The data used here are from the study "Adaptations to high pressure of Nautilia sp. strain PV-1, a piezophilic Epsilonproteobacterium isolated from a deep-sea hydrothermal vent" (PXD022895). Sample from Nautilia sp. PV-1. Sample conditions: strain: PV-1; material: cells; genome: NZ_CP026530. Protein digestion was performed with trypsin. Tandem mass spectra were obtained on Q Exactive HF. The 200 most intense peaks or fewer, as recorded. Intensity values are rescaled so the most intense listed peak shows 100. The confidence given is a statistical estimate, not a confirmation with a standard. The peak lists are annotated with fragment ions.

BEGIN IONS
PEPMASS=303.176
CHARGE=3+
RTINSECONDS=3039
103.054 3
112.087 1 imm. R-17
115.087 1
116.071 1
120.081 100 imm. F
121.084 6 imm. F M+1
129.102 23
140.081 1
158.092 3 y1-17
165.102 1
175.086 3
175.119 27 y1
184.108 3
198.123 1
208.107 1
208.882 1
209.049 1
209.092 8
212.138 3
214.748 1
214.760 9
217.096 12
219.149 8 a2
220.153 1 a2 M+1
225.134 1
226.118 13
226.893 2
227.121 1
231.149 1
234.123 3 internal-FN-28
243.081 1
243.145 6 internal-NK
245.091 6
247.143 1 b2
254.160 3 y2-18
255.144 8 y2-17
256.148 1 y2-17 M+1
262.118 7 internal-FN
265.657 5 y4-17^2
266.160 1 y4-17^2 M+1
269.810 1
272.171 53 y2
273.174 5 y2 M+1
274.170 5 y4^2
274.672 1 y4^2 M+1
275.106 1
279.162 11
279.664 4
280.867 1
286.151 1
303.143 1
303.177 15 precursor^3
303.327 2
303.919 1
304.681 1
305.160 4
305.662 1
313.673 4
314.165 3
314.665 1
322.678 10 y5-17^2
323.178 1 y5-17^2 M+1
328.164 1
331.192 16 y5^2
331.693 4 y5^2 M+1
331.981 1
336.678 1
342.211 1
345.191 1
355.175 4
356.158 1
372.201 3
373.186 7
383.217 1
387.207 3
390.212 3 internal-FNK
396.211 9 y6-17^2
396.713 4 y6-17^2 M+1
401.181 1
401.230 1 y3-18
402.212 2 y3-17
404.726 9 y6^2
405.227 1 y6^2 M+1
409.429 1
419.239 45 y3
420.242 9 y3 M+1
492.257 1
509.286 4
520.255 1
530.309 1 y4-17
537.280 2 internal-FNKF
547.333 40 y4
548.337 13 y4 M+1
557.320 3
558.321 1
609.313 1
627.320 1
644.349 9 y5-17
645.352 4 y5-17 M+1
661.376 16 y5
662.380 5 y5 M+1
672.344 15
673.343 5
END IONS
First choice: VFNKFPR
Conf.: 0.99
Other possibilities: n/a
Modified residues: none
Chemical formula: C44H66N12O9
Calculated monoisotopic mass: 906.5076 Da
Share of listed intensity explained: 71%
Cleavages seen: 6 of 6
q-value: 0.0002
Residues the ladder does not order: none